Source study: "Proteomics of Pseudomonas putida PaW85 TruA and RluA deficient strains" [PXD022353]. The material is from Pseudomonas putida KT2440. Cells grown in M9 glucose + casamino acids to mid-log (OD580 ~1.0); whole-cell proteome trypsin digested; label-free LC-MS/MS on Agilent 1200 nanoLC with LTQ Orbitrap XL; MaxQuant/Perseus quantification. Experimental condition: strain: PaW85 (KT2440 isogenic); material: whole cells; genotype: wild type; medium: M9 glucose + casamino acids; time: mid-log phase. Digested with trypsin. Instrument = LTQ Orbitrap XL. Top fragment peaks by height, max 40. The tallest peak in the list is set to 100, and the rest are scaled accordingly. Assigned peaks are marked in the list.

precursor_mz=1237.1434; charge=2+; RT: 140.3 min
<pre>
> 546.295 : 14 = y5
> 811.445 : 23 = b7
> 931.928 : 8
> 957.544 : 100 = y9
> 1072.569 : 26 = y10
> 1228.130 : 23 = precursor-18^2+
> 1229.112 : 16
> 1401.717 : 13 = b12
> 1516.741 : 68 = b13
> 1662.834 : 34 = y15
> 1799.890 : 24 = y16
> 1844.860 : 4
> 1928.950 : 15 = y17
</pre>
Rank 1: GKLFVEHGQEIYN[Deamidated]GQIIGLNSR
Reliability: 90%
Modified residues: deamidation on N13
Monoisotopic mass: 2472.2761 Da
Cleavages seen: 6 of 21
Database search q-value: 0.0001
Precursor neutral mass: 2472.272 Da
Stretches of unproven order: G1-V5, G8-Y12, G14-I17, G18-R22